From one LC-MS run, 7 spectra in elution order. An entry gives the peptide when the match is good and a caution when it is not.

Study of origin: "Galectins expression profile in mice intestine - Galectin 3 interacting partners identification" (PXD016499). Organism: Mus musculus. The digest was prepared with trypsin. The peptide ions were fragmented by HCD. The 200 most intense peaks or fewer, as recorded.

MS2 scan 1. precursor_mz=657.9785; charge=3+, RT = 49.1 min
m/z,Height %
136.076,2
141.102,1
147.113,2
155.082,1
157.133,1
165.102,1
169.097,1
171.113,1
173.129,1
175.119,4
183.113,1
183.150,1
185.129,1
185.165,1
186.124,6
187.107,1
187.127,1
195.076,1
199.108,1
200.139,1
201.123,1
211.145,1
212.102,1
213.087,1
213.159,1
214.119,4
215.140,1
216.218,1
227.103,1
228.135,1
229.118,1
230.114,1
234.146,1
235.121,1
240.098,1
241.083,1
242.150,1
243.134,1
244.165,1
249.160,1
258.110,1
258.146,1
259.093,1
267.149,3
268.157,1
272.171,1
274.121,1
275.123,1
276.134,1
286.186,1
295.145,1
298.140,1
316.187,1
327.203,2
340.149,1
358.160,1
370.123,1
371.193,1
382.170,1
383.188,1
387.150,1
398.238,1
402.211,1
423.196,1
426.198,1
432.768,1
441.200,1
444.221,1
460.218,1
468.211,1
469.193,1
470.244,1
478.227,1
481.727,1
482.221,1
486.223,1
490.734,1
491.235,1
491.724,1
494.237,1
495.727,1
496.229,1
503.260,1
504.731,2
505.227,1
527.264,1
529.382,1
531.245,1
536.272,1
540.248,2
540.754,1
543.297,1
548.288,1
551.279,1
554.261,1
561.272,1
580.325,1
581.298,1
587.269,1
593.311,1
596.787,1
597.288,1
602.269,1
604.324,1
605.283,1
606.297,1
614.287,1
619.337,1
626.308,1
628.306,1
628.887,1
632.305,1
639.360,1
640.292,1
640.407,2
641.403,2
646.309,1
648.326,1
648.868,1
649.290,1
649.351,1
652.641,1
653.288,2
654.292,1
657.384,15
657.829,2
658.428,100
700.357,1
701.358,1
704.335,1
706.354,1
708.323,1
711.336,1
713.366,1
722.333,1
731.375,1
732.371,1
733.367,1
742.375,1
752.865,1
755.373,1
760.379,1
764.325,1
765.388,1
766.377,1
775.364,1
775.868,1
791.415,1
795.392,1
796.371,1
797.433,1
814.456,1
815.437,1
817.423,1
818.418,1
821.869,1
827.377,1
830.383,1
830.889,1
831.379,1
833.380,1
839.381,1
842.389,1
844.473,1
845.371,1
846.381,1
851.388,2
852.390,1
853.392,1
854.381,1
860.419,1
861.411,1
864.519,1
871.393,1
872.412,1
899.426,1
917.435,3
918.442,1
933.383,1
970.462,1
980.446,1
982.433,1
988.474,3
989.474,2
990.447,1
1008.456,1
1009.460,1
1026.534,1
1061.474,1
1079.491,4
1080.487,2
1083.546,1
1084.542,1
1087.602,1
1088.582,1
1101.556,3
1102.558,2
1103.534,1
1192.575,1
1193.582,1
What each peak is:
  1079.49 y8
  267.15 a2
  1080.49 y8 isotope
  147.11 y1
  540.25 y8(2+)
  845.37 y6
  830.89 y13-17(2+)
  775.36 y12(2+)
  295.15 b2
  540.75 y8(2+) isotope
  460.22 y3-18
  708.32 y5
  830.38 y13-18(2+)
  258.15 y2-18
  766.38 y12-18(2+)
  1192.58 y9
  423.20 b3
  1061.47 y8-18
  491.72 y7(2+)
  531.25 y8-18(2+)
  597.29 y9(2+) isotope
  846.38 y6 isotope
  478.23 y3
  596.79 y9(2+)
  827.38 y6-18
  982.43 y7
  775.87 y12(2+) isotope
  839.38 y13(2+)
  1193.58 y9 isotope
Match: FFQEEVIPHHTEW(+15.99)EK
Est. probability: 75%
Next best: other, 25%

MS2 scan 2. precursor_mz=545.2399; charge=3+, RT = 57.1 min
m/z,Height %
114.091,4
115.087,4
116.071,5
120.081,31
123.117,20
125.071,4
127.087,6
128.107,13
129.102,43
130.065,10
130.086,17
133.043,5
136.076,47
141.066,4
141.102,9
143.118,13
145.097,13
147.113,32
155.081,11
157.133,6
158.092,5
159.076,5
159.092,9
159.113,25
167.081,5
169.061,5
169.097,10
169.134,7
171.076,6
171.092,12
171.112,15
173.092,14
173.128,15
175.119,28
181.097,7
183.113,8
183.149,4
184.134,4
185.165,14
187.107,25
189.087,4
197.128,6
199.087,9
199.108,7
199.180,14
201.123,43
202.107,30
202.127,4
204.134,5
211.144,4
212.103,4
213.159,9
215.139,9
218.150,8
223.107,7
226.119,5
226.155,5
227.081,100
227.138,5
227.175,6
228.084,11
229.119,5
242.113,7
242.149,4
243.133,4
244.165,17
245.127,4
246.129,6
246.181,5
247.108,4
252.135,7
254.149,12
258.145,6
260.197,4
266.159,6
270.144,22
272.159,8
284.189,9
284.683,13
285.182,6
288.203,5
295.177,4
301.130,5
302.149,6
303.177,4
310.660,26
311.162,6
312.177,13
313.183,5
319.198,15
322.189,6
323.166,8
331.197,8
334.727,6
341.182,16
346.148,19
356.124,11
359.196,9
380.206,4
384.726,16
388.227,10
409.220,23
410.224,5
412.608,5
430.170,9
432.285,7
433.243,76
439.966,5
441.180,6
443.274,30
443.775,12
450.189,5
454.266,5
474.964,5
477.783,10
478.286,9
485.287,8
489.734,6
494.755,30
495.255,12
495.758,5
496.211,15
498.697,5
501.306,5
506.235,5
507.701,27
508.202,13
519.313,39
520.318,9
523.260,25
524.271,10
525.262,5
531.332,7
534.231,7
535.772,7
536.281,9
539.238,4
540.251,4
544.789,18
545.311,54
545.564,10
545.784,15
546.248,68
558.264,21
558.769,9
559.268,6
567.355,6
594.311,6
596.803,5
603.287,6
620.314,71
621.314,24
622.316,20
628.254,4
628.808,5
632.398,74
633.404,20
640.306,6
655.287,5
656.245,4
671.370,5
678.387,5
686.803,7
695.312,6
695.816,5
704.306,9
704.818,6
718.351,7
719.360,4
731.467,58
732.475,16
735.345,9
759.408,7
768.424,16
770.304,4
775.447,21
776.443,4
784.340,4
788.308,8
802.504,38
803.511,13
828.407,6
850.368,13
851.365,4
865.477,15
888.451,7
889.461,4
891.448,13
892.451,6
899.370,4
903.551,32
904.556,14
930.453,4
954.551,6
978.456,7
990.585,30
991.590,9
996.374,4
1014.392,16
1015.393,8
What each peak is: no ion series assigned
Match: no peptide assigned

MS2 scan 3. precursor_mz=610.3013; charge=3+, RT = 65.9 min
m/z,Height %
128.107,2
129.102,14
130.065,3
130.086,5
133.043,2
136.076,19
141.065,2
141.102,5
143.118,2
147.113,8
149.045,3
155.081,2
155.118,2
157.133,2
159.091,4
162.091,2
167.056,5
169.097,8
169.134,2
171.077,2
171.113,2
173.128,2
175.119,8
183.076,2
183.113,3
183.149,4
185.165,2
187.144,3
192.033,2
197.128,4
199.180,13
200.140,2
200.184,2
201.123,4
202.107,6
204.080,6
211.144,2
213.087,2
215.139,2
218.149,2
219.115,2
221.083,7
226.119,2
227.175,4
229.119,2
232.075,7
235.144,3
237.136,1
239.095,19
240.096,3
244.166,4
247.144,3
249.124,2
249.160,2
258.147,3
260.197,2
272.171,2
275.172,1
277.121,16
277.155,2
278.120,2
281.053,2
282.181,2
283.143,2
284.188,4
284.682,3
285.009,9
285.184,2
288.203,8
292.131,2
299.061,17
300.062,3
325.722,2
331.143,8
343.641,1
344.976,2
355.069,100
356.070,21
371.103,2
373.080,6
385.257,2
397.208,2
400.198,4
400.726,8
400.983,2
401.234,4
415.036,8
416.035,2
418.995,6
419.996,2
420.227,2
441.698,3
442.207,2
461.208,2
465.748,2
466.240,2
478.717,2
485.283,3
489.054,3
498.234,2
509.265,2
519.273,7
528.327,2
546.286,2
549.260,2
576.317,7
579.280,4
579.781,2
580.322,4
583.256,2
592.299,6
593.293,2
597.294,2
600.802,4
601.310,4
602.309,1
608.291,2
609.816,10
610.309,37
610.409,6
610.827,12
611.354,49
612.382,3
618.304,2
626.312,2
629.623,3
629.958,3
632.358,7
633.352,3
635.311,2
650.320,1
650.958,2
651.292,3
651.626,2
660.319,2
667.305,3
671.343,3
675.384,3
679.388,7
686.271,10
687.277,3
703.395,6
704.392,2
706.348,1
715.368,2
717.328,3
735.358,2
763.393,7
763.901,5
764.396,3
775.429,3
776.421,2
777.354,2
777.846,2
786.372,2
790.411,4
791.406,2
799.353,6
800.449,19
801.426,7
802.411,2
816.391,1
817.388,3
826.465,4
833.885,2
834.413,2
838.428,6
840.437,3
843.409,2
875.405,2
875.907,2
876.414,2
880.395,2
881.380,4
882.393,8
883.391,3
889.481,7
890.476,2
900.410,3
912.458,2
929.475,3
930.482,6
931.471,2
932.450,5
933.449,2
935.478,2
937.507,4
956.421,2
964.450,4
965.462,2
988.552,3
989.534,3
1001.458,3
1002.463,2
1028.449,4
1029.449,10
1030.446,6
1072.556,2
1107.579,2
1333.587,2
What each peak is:
  800.45 y7
  277.12 b5-18(2+)
  1029.45 b9
  686.27 b6
  175.12 y1
  400.73 y7(2+)
  882.39 b8-18
  288.20 y2
  763.39 y13-18(2+)
  632.36 y5
  519.27 y4
  799.35 b7
  703.40 y6
  1030.45 b9 isotope
  763.90 y13-18(2+) isotope
  929.48 y8
  900.41 b8
  883.39 b8-18 isotope
  687.28 b6 isotope
  1001.46 a9
  441.70 b8-18(2+)
  764.40 y13-18(2+) 2nd isotope
  282.18 internal PAI
  442.21 b4
  133.04 immonium C(cam)
  1002.46 a9 isotope
  912.46 y8-17
  171.08 b2
  343.64 b6(2+)
Match: (+42.01)-AGDREDITEPAIC(+57.02)ALR
Est. probability: 80%
Next best: other, 20%

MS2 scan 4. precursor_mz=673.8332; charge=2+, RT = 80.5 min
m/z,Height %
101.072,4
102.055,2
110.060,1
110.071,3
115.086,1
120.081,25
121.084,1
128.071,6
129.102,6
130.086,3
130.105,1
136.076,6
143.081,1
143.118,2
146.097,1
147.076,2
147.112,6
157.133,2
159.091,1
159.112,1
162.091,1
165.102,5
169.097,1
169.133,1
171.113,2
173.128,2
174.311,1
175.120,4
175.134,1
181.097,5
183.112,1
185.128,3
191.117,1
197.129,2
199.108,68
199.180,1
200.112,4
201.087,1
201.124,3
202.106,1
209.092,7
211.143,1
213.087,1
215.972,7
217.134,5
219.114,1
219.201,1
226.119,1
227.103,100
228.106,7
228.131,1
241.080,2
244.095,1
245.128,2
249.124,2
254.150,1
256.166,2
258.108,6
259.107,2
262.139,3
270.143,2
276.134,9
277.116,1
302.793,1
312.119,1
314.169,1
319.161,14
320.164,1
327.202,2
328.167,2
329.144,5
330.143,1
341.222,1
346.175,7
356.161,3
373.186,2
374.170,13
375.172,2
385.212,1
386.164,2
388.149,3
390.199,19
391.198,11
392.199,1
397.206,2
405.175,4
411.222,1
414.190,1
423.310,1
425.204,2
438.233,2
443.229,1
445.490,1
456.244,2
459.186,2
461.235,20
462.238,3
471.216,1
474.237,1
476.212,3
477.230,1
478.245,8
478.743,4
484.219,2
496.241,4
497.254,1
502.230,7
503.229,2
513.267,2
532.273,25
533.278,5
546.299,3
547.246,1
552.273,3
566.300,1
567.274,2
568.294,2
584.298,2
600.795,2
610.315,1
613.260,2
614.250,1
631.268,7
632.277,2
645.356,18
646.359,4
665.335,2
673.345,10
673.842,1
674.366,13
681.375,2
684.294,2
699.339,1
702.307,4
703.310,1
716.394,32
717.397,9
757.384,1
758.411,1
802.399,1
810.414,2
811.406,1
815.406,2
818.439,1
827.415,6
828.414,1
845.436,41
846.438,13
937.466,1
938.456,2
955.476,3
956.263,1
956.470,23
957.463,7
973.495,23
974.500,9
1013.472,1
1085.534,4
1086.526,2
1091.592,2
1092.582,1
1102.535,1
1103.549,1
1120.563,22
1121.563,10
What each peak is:
  227.10 b2
  199.11 a2
  845.44 y9
  716.39 y8
  120.08 immonium F
  532.27 y6
  956.47 y10-17
  973.50 y10
  1120.56 y11
  461.24 y5
  390.20 y4
  645.36 y7
  319.16 y3
  374.17 b3
  846.44 y9 isotope
  1121.56 y11 isotope
  974.50 y10 isotope
  276.13 internal FQ
  717.40 y8 isotope
  478.25 y10-18(2+)
  631.27 b5
  228.11 b2 isotope
  502.23 b4
  209.09 b2-18
  346.18 a3
  258.11 internal QE
  129.10 y1-18
  128.07 a1
  147.11 y1
  329.14 internal QEA
  533.28 y6 isotope
  200.11 a2 isotope
  702.31 b6
  646.36 y7 isotope
  101.07 immonium Q
  1085.53 b11
  405.18 internal FQE
  478.74 y10-18(2+) isotope
  262.14 y2
  356.16 b3-18
  462.24 y5 isotope
  476.21 internal AFQE
  130.09 y1-17
  185.13 internal AL
  552.27 y11-17(2+)
  955.48 y10-18
  484.22 b4-18
  632.28 b5 isotope
  613.26 b5-18
  375.17 b3 isotope
  327.20 internal ALAA
  157.13 internal AL-28
  256.17 internal ALA
  684.29 b6-18
  503.23 b4 isotope
  102.06 immonium E
  201.09 internal EA
  320.16 y3 isotope
  614.25 b5-17
  121.08 immonium F isotope
  191.12 internal AF-28
  474.24 a4
  219.11 internal AF
  703.31 b6 isotope
  143.08 internal AA
  314.17 internal EAL
  244.10 internal AGD
  443.23 y5-18
  115.09 internal AA-28
  130.11 y1-18 isotope
Match: (+26.02)-EAFQEALAAAGDK
Est. probability: 85%
Next best: other, 15%
Residues the ladder does not order: E1-A2

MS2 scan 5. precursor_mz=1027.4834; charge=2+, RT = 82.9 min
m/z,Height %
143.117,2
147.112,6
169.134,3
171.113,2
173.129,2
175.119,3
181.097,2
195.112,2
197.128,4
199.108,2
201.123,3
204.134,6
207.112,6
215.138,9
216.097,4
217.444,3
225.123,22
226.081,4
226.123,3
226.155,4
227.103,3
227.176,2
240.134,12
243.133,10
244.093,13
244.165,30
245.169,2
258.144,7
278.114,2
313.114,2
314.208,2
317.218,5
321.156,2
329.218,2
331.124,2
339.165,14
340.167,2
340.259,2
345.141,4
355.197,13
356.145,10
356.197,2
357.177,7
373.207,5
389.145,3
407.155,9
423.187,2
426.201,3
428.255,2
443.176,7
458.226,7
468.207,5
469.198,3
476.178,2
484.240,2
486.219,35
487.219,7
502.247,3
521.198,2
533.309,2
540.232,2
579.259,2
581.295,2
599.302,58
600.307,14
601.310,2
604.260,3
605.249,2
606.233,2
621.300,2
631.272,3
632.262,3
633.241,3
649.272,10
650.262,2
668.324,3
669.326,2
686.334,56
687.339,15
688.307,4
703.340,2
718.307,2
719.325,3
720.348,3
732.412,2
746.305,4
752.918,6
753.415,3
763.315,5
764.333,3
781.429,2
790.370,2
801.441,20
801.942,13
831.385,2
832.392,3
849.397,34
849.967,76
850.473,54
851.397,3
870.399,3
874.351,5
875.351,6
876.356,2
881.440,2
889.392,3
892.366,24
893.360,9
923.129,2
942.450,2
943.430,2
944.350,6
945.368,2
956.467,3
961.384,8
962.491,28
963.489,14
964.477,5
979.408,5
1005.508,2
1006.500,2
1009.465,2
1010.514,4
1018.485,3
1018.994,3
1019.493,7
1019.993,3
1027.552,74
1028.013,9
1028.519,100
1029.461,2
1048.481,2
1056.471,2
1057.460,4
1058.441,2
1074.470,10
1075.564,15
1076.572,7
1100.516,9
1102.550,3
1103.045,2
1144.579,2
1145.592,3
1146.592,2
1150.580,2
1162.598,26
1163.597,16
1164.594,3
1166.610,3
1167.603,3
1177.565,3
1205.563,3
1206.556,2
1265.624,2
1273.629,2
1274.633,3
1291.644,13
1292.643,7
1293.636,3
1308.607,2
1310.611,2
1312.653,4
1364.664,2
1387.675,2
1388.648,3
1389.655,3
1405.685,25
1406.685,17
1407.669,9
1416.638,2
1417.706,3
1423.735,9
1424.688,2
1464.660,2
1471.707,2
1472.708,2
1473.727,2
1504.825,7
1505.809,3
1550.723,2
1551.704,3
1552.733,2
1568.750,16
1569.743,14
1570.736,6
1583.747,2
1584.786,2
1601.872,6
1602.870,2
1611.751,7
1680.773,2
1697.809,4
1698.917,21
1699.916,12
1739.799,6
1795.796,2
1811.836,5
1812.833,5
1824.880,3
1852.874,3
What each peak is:
  599.30 y5
  686.33 y6
  486.22 b4
  849.40 y7
  244.17 y2
  962.49 y8
  1162.60 y10
  1405.69 y12
  892.37 b7
  225.12 b2-18
  1406.69 y12 isotope
  1568.75 y13
  1163.60 y10 isotope
  687.34 y6 isotope
  1075.56 y9
  1569.74 y13 isotope
  963.49 y8 isotope
  600.31 y5 isotope
  339.17 b3-18
  1291.64 y11
  244.09 internal NE
  355.20 y3-18
  243.13 b2
  1074.47 b9-18
  356.15 internal PEE
  407.16 internal NEY
  215.14 a2
  961.38 b8-18
  1292.64 y11 isotope
  357.18 b3
  1019.49 p-18(2+) 2nd isotope
  458.23 a4
  443.18 internal SPEE
  1076.57 y9 isotope
  487.22 b4 isotope
  875.35 b7-17
  147.11 y1
  1570.74 y13 2nd isotope
  763.32 b6
  1812.83 y15 isotope
  1811.84 y15
  874.35 b7-18
  979.41 b8
  373.21 y3
  468.21 b4-18
  1697.81 y14
  226.08 internal NE-18
  216.10 internal TN
  226.16 y2-18
  345.14 internal TNE
  746.31 b6-17
  1018.49 p-18(2+)
  1205.56 b10
  1293.64 y11 2nd isotope
  1164.59 y10 2nd isotope
  1019.99 p-18(2+) 3rd isotope
  632.26 b5-17
  469.20 b4-17
  1018.99 p-18(2+) isotope
  631.27 b5-18
  1177.57 a10
  201.12 internal SL
  668.32 y6-18
  227.10 internal PE
  389.15 internal NEY-18
  1551.70 y13-17
  1389.66 y12-17 isotope
  1388.65 y12-17
  502.25 y4
  1274.63 y11-18 isotope
  581.30 y5-18
  245.17 y2 isotope
  1144.58 y10-18
  1273.63 y11-18
  1552.73 b13
  876.36 b7-17 isotope
  484.24 y4-18
  831.39 y7-18
  173.13 internal SL-28
  521.20 internal NEYN
  1387.68 y12-18
  340.17 b3-18 isotope
  1550.72 y13-18
  669.33 y6-18 isotope
  703.34 y12(2+)
  601.31 y5 2nd isotope
  1680.77 y14-17
  199.11 internal PE-28
  313.11 internal NES-18
  278.11 internal YN
  227.18 internal LL
  331.12 internal NES
  314.21 internal SLL
Match: (+42.01)-VTNEYNESLLYSPEEPK
Est. probability: 50%
Next best: other, 50%

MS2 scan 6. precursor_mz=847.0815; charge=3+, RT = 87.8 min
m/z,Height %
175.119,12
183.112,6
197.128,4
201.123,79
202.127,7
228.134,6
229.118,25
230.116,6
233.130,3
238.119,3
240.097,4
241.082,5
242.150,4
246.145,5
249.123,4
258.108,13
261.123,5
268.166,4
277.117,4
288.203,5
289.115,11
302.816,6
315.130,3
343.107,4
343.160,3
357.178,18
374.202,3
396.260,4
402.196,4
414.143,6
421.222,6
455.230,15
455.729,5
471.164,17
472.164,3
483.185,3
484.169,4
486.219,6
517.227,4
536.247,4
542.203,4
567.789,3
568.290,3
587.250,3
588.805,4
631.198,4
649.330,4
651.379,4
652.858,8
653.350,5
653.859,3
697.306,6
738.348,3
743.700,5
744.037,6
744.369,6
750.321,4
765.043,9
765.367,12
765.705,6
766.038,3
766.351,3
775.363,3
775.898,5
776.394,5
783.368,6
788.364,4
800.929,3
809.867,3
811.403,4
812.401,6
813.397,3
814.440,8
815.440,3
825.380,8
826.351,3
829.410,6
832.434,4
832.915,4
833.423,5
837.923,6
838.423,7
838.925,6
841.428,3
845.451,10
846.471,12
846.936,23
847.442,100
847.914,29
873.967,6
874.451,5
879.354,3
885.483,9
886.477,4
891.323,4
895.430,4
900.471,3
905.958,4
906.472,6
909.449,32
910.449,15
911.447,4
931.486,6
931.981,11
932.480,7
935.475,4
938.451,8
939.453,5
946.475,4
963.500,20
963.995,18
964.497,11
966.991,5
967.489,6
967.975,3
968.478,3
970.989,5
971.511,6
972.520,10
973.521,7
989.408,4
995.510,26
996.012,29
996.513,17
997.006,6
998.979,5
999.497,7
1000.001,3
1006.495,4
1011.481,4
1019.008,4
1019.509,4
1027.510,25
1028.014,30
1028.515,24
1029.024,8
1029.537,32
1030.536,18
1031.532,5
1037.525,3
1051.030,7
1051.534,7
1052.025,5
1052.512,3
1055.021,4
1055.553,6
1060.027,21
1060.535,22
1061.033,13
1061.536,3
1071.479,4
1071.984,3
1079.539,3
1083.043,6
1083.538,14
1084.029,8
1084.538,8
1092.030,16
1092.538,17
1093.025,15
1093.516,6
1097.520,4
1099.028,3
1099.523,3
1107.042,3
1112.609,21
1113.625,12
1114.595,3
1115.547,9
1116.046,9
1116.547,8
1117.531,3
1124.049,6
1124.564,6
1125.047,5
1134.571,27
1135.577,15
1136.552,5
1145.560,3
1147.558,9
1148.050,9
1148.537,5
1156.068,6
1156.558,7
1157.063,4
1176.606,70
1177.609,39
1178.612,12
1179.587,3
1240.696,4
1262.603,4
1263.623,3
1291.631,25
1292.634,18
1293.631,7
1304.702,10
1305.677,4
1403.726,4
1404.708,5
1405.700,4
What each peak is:
  201.12 a2
  1176.61 y10
  1177.61 y10 isotope
  909.45 y7
  1028.01 y18(2+) isotope
  996.01 y18-64(2+) isotope
  995.51 y18-64(2+)
  229.12 b2
  1027.51 y18(2+)
  1028.52 y18(2+) 2nd isotope
  1060.54 b19(2+) isotope
  1060.03 b19(2+)
  1112.61 y10-64
  357.18 b3
  996.51 y18-64(2+) 2nd isotope
  1092.54 y19(2+) isotope
  1092.03 y19(2+)
  910.45 y7 isotope
  455.23 y7(2+)
  1083.54 y19-18(2+) isotope
  258.11 internal QE
  1061.03 b19(2+) 2nd isotope
  175.12 y1
  1178.61 y10 2nd isotope
  1304.70 y11
  845.45 y7-64
  1147.56 y20-17(2+)
  1148.05 y20-17(2+) isotope
  1029.02 y18(2+) 3rd isotope
  652.86 y11(2+)
  202.13 a2 isotope
  1083.04 y19-18(2+)
  486.22 b4
  421.22 y3
  873.97 y15-64(2+)
  997.01 y18-64(2+) 3rd isotope
  812.40 y6
  1156.07 y20(2+)
  230.12 internal QE-28
  261.12 internal PY
  455.73 y7(2+) isotope
  998.98 y17(2+)
  911.45 y7 2nd isotope
  268.17 internal PGL
  905.96 y15(2+)
  396.26 internal KPGL
  1240.70 y11-64
  649.33 y5
  536.25 y4
  588.81 y10(2+)
  1019.51 y18-17(2+) isotope
  1019.01 y18-17(2+)
  240.10 internal QE-18
  242.15 internal IQ
  1079.54 y9
  1061.54 b19(2+) 3rd isotope
  315.13 internal QEG
  233.13 internal PY-28
Match: DIQEGADM(+31.99)LMVKPGLPYLDM(+15.99)VR
Est. probability: 50%
Next best: DIQEGADMLM(+31.99)VKPGLPYLDM(+15.99)VR, 40%; other, 10%
Same sequence; the site is what is uncertain.

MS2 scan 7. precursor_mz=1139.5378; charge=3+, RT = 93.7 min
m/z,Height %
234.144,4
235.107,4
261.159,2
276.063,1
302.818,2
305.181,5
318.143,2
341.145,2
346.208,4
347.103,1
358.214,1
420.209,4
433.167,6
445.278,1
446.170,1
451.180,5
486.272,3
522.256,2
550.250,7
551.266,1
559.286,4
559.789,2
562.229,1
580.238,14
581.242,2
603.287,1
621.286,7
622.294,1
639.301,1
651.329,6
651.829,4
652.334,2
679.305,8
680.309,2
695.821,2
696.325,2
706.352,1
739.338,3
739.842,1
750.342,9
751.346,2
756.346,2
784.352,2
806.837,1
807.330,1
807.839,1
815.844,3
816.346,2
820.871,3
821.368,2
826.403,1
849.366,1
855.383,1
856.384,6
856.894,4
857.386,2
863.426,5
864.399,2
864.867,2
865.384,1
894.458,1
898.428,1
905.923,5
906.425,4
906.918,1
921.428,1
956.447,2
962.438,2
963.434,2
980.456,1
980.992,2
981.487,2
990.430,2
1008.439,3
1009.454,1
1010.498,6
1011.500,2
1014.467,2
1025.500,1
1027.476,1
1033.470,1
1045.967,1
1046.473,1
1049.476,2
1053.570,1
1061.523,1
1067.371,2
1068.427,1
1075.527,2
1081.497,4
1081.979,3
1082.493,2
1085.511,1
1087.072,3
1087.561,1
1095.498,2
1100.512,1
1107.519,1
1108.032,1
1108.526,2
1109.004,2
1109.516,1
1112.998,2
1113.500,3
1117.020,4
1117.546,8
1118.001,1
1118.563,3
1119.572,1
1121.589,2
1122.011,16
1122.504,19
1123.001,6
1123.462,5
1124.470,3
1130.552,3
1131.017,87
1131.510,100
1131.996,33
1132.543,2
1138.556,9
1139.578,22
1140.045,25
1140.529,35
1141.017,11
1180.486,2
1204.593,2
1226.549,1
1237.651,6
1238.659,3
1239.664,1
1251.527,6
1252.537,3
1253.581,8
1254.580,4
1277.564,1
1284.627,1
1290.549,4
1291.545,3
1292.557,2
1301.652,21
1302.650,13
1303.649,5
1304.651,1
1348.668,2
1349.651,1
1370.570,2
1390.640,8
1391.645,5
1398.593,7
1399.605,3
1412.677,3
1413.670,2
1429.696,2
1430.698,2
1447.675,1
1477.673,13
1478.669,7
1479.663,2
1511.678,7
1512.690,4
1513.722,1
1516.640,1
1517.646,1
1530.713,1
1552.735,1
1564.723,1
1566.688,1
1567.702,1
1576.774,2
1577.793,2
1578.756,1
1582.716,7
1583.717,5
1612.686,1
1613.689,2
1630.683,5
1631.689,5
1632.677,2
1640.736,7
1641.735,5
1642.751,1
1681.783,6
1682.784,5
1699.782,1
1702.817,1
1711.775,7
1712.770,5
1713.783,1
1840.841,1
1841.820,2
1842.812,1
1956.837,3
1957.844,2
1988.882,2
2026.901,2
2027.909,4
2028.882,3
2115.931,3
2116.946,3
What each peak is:
  1301.65 y12
  1302.65 y12 isotope
  1477.67 b25-18(2+)
  1237.65 y12-64
  651.33 y12(2+)
  1630.68 b13
  1631.69 b13 isotope
  1303.65 y12 2nd isotope
  559.29 y10(2+)
  1290.55 b10
  651.83 y12(2+) isotope
  346.21 y3
  1238.66 y12-64 isotope
  1412.68 y13-17
  1291.55 b10 isotope
  2115.93 b17
  815.84 b13(2+)
  2116.95 b17 isotope
  1204.59 y11
  559.79 y10(2+) isotope
  816.35 b13(2+) isotope
  1576.77 y14
  1613.69 b13-18 isotope
  1413.67 y13-17 isotope
  1429.70 y13
  1430.70 y13 isotope
  261.16 b2
  1292.56 b10 2nd isotope
  652.33 y12(2+) 2nd isotope
  1049.48 b17-18(2+)
  1516.64 b12
  980.46 b8-18
  1284.63 y12-17
  706.35 y13-18(2+)
  806.84 b13-18(2+)
  1612.69 b13-18
  1304.65 y12 3rd isotope
  1053.57 y10-64
  1517.65 b12 isotope
  1239.66 y12-64 2nd isotope
  445.28 y4
Match: FILDGWHEM(+31.99)EPENPLFQPSPSM(+15.99)NNLVAQK
Est. probability: 30%
Next best: FILDGW(+31.99)HEMEPENPLFQPSPSM(+15.99)NNLVAQK, 5%; other, 65%
Same sequence; the site is what is uncertain.